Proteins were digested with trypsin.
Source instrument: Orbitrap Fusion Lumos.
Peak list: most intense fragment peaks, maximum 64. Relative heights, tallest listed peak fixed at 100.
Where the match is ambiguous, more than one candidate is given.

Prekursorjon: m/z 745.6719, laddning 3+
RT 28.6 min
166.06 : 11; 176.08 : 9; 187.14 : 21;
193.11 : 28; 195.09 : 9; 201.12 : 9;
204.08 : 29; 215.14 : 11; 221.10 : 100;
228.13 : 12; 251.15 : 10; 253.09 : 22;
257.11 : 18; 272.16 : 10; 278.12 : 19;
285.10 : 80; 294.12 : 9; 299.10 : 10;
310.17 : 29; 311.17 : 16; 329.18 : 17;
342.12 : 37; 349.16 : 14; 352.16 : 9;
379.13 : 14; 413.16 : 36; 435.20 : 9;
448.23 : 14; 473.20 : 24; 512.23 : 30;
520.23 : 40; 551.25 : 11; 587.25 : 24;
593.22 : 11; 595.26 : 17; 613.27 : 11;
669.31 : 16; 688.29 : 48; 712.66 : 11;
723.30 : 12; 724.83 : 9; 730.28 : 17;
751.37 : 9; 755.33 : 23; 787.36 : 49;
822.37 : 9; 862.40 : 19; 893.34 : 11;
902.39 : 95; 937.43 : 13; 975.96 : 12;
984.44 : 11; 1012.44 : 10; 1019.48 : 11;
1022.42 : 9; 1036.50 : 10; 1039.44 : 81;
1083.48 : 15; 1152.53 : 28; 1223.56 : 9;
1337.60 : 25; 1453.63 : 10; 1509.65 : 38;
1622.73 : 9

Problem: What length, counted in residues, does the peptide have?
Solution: It has 21 residues.

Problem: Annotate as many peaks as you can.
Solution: y2 at 310.17; y3 at 473.20; y4 at 587.25; y5 at 688.29; y6 at 787.36; y7 at 902.39; y8 at 1039.44; y8^2+ at 520.23; y9 at 1152.53; y10 at 1223.56; y12 at 1337.60; y12^2+ at 669.31; y14 at 1509.65; y14^2+ at 755.33; y15 at 1622.73; y16^2+ at 862.40; y19^2+ at 975.96; b2 at 285.10; b3 at 342.12; b4 at 413.16; b5 at 512.23; b6 at 613.27; b11 at 1012.44; b12 at 1083.48; b15^2+ at 724.83; y8-NH3 at 1022.42; b2-CH4SO at 221.10; b3-CH4SO at 278.12; b4-CH4SO at 349.16; b5-CH4SO at 448.23; b6-H2O at 595.26; b12-CH4SO at 1019.48; a2 at 257.11; internal-TL-CO at 187.14; internal-HG at 195.09; internal-VT at 201.12; internal-TL at 215.14; internal-GAV at 228.13; internal-LH at 251.15; internal-HD at 253.09; internal-AVT at 272.16; internal-GAVT at 329.18; internal-HDV at 352.16; internal-TNM[+31.9898] at 379.13

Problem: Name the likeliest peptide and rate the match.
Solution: M[+15.9949]HGAVTLGDGGALHDVTNM[+31.9898]YK
Confidence in the match: 85%
Runners-up: MH[+15.9949]GAVTLGDGGALHDVTNM[+31.9898]YK, probability 5%

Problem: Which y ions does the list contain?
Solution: y2, y3, y4, y5, y6, y7, y8, y9, y10, y12, y14, y15, y16 and y19.

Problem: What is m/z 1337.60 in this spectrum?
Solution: Ion: y12. m/z: 1337.60. Corresponds to the last 12 residues (GGALHDVTNMYK), charge 1+.

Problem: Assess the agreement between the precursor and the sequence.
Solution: By calculation the m/z is 745.6771, which means an error of -7.0 ppm.